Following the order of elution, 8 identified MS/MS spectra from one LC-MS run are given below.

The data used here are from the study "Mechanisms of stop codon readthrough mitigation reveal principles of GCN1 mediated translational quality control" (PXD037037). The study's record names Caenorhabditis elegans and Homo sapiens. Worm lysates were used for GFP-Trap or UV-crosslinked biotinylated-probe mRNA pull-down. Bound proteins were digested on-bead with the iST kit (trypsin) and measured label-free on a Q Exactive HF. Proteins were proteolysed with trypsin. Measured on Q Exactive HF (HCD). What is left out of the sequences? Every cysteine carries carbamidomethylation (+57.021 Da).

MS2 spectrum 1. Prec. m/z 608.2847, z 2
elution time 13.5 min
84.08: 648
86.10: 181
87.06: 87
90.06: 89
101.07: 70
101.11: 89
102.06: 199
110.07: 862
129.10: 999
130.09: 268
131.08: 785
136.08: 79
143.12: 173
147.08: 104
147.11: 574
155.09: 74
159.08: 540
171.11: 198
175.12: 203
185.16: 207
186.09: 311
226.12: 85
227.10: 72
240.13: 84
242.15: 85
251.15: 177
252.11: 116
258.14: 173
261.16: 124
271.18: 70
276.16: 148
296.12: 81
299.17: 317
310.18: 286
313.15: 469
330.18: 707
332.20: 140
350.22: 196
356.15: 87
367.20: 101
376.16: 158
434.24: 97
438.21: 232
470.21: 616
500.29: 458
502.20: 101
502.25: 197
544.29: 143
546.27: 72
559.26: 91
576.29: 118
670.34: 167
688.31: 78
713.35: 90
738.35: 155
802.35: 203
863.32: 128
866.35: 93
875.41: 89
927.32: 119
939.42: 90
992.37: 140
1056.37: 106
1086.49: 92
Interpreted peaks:
- H immonium, 110.07
- y(8)-CH4SO++, 470.21
- a(2), 185.16
- y(1), 175.12
- y(7)-CH4SO, 802.35
- E immonium, 102.06
- b(3), 350.22
- L/I immonium, 86.10
- b(5)-NH3, 576.29
- y(8)++, 502.20
- y(7), 866.35
- y(5)-CH4SO, 559.26
- y(8)-CH4SO, 939.42
- N immonium, 87.06
- y(6)-CH4SO, 688.31
Top hit: VIHNEGM[Oxidation]PM[Oxidation]R
Confidence: probable, 90%
Elemental formula: C49H82N16O16S2; Calculated monoisotopic mass: 1214.5536 Da; Source protein: DNaJ domain (Prokaryotic heat shock protein) (dnj-12, O45502); Position in protein: 304-313; Taxon: Caenorhabditis elegans; Neutral mass: 1214.555 Da
Probably mixed in: KSEEAPAPEEK, 2+, precursor 607.80. Ions: y(1) 147.11, y(2) 276.16, y(4) 502.25, y(6) 670.34, b(7) 713.35, y(10) 1086.49

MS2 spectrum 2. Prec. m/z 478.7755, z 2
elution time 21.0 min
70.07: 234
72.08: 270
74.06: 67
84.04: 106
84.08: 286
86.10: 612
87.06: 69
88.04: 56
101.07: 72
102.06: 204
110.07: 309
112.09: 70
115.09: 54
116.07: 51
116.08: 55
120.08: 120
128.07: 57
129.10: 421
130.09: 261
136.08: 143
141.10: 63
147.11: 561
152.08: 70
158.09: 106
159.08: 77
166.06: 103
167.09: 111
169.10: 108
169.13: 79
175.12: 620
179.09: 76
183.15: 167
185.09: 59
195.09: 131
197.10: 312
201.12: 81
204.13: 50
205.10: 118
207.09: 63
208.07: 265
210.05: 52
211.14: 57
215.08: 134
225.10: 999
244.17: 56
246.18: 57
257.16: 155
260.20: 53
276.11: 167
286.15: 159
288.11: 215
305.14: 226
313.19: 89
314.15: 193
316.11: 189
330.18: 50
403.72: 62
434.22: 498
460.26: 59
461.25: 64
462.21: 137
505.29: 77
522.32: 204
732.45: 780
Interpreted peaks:
- b(2), 225.10
- y(6), 732.45
- y(1), 175.12
- L/I immonium, 86.10
- a(2), 197.10
- H immonium, 110.07
- P immonium, 70.07
- y(4), 522.32
- y(1)-NH3, 158.09
- y(4)-NH3, 505.29
- R-NH3 immonium, 112.09
- b(2)-H2O, 207.09
Top hit: SHPIPIHR
Confidence: probable, 90%
Elemental formula: C43H69N15O10; Calculated monoisotopic mass: 955.5352 Da; Source protein: LITAF domain-containing protein (CELE_Y87G2A.19, Q56VY4); Position in protein: 6-13; Taxon: Caenorhabditis elegans; Neutral mass: 955.536 Da

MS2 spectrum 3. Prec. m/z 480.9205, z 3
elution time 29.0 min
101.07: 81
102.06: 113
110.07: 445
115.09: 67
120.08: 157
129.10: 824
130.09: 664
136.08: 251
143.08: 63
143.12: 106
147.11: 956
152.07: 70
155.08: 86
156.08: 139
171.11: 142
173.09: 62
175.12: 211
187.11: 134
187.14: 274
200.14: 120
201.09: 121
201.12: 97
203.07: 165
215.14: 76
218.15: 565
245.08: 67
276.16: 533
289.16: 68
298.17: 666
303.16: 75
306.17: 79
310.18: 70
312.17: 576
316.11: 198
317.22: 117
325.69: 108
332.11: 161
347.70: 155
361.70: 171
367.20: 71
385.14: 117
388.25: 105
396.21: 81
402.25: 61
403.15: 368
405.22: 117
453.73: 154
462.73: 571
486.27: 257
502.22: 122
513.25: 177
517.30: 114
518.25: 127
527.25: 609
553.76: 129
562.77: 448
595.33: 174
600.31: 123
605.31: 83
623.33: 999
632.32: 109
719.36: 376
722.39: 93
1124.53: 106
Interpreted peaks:
- b(5), 623.33
- y(1), 147.11
- y(1)-H2O, 129.10
- y(1)-NH3, 130.09
- b(9)++, 527.25
- b(5)++, 312.17
- b(8)++, 462.73
- y(2), 218.15
- b(10)++, 562.77
- H immonium, 110.07
- y(7), 719.36
- int(SDEA), 403.15
- a(2), 187.14
- b(4), 486.27
- int(DEA), 316.11
- a(5), 595.33
- b(6)++, 361.70
- int(SD), 203.07
- int(SDE), 332.11
- b(8)-H2O++, 453.73
- int(AV), 171.11
- int(VS), 187.11
- b(10)-H2O++, 553.76
- b(9)-H2O++, 518.25
- int(EA), 201.09
- y(2)-H2O, 200.14
- y(3), 317.22
- b(7)++, 405.22
- y(5), 517.30
- E immonium, 102.06
- y(6), 632.32
- b(10), 1124.53
- int(AV-CO), 143.12
- y(4), 388.25
- y(2)-NH3, 201.12
- b(6), 722.39
- b(5)-H2O, 605.31
- b(7)-H2O++, 396.21
- b(2), 215.14
- b(5)-H2O++, 303.16
- int(DE), 245.08
- int(EA-CO), 173.09
Top hit: TIRDHVSDEAVAK
Confidence: confident, 99%
Elemental formula: C60H101N19O22; Calculated monoisotopic mass: 1439.7369 Da; Source protein: DNA replication licensing factor MCM2 (mcm-2, Q9XXI9); Position in protein: 154-166; Taxon: Caenorhabditis elegans; Neutral mass: 1439.740 Da

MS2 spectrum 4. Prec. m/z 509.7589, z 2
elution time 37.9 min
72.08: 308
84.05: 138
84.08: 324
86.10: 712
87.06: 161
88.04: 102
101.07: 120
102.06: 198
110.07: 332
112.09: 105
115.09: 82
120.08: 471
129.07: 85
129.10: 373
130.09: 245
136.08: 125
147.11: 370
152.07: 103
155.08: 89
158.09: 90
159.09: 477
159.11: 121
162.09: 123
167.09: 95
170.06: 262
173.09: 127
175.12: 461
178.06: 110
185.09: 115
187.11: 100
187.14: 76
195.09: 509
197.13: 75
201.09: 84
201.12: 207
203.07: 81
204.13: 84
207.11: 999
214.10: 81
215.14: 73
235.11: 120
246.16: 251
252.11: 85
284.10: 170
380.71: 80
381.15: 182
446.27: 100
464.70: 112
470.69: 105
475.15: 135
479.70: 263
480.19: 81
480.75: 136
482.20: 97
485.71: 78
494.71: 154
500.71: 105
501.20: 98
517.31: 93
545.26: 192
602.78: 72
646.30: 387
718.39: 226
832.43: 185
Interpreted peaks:
- L/I immonium, 86.10
- W immonium, 159.09
- y(1), 175.12
- y(7), 718.39
- y(8), 832.43
- b(2)-NH3, 284.10
- N immonium, 87.06
- R-NH3 immonium, 112.09
- y(4), 446.27
- y(5), 517.31
- y(1)-NH3, 158.09
Top hit: WNSNAGTIR
Confidence: confident, 99%
Elemental formula: C43H67N15O14; Calculated monoisotopic mass: 1017.4992 Da; Source protein: Staphylococcal nuclease domain-containing protein 1 (tsn-1, Q19328); Position in protein: 166-174; Taxon: Caenorhabditis elegans; Neutral mass: 1017.503 Da

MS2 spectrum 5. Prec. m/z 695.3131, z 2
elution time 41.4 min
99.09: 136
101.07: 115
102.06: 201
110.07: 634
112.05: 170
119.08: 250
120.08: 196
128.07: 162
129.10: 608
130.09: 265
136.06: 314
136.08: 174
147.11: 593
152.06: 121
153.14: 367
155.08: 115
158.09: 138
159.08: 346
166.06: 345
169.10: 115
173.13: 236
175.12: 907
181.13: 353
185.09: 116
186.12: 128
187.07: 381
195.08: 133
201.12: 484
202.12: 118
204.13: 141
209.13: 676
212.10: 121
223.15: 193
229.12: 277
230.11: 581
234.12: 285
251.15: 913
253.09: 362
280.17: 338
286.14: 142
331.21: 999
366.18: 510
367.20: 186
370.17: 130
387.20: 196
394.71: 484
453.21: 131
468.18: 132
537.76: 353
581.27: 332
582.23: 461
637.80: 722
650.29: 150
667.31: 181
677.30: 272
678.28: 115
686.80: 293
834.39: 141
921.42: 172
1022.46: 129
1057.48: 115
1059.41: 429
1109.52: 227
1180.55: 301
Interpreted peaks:
- y(3), 331.21
- y(1), 175.12
- y(11)++, 637.80
- y(6)++, 394.71
- b(9), 1059.41
- b(2), 187.07
- y(9)++, 537.76
- a(2), 159.08
- precursor-NH3++, 686.80
- E immonium, 102.06
- y(1)-NH3, 158.09
- y(9)-NH3, 1057.48
Top hit: DAEGNDRWDGVR
Confidence: confident, 99%
Elemental formula: C56H84N20O22; Calculated monoisotopic mass: 1388.6069 Da; Source protein: Lysophospholipid acyltransferase 5 (mboa-6, O01925); Position in protein: 283-294; Taxon: Caenorhabditis elegans; Neutral mass: 1388.612 Da

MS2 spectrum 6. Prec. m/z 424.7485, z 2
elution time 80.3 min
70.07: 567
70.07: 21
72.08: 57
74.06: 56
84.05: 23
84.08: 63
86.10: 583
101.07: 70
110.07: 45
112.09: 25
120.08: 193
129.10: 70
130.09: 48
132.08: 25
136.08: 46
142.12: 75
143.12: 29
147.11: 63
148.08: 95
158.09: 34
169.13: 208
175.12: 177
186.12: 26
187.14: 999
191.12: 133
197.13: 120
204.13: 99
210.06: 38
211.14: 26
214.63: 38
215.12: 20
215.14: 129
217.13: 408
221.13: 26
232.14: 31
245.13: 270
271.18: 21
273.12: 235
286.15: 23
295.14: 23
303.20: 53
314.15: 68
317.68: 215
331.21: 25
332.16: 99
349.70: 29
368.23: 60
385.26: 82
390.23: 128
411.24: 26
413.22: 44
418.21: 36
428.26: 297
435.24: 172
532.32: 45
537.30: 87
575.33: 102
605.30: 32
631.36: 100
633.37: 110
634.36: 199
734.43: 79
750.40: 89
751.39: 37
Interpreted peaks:
- a(2), 187.14
- L/I immonium, 86.10
- P immonium, 70.07
- int(PF-CO), 217.13
- int(PF), 245.13
- y(6)++, 317.68
- y(6), 634.36
- F immonium, 120.08
- b(2), 215.14
- y(4), 390.23
- b(2)-H2O, 197.13
- y(2), 204.13
- int(PFS), 332.16
- y(5), 537.30
- y(1)-H2O, 129.10
- int(PFS-H2O), 314.15
- y(1), 147.11
- K-NH3 immonium, 84.08
- V immonium, 72.08
- a(1), 74.06
- y(3), 303.20
- y(1)-NH3, 130.09
- y(2)-H2O, 186.12
- int(IP), 211.14
Top hit: TIPFSVGK
Confidence: confident, 99%
Elemental formula: C40H65N9O11; Calculated monoisotopic mass: 847.4804 Da; Neutral mass: 847.482 Da

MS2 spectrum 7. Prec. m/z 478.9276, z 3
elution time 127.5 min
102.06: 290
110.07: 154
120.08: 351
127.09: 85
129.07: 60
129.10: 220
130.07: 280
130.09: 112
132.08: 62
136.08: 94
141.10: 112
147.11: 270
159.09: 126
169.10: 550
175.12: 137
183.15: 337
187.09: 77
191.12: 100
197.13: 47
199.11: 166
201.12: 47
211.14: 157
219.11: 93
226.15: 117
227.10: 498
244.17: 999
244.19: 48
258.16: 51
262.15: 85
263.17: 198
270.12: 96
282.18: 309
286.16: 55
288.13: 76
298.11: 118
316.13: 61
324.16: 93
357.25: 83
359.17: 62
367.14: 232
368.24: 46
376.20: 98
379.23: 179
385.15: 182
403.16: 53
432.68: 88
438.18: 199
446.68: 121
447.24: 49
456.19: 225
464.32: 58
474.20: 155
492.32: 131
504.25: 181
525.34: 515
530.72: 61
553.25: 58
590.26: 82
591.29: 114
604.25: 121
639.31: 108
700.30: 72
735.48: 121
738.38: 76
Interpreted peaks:
- y(2), 244.17
- y(5), 525.34
- int(LPA), 282.18
- a(1), 102.06
- y(1), 147.11
- b(4)-H2O, 456.19
- y(1)-H2O, 129.10
- y(5)++, 263.17
- b(3)-H2O, 385.15
- int(PLPA), 379.23
- b(4), 474.20
- int(PLPAI), 492.32
- W immonium, 159.09
- y(7), 735.48
- y(2)-H2O, 226.15
- y(1)-NH3, 130.09
- int(PEP), 324.16
- y(3), 357.25
- a(2), 288.13
- b(6), 700.30
- b(2), 316.13
- b(5)-H2O, 553.25
- b(3), 403.16
- y(7)++, 368.24
Top hit: EWSAPEPLPAIPK
Confidence: confident, 99%
Elemental formula: C68H103N15O19; Calculated monoisotopic mass: 1433.7555 Da; Source protein: ATP synthase F(0) complex subunit B2, mitochondrial (asb-2, Q19126); Position in protein: 70-82; Taxon: Caenorhabditis elegans; Neutral mass: 1433.761 Da

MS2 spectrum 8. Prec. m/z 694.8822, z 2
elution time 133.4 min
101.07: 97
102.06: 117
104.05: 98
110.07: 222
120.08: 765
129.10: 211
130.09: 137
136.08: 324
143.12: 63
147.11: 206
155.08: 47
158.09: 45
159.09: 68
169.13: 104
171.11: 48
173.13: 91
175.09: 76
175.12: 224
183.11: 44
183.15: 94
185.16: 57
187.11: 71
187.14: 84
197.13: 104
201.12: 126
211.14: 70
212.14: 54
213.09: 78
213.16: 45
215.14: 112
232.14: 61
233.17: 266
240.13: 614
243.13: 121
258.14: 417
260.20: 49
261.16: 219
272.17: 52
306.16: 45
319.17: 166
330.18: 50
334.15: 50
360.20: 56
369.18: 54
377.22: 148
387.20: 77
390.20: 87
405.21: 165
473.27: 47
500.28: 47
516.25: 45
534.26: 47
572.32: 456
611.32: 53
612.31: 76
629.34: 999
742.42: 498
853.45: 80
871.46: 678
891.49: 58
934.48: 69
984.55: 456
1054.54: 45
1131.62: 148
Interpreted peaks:
- y(7), 629.34
- F immonium, 120.08
- y(9), 871.46
- b(3)-H2O, 240.13
- y(8), 742.42
- y(10), 984.55
- y(6), 572.32
- b(3), 258.14
- int(LF-CO), 233.17
- y(1), 175.12
- int(LF), 261.16
- y(3), 319.17
- b(4), 405.21
- a(4), 377.22
- y(11), 1131.62
- int(SL), 201.12
- int(IE), 243.13
- E immonium, 102.06
- int(IE-CO), 215.14
- int(SL-CO), 173.13
- int(FIE), 390.20
- y(9)-H2O, 853.45
- b(4)-H2O, 387.20
- y(7)-NH3, 612.31
- int(VS), 187.11
- int(LG-CO), 143.12
- y(2), 232.14
- y(7)-H2O, 611.32
- int(LG), 171.11
- int(GP), 155.08
- b(5)-H2O, 500.28
- y(1)-NH3, 158.09
- int(SL-H2O), 183.11
Top hit: GSLFIELGPGVSGR
Confidence: confident, 99%
Elemental formula: C62H101N17O19; Calculated monoisotopic mass: 1387.7460 Da; Source protein: rRNA biogenesis protein RRP5 (let-716, Q18038); Position in protein: 1303-1316; Taxon: Caenorhabditis elegans; Neutral mass: 1387.750 Da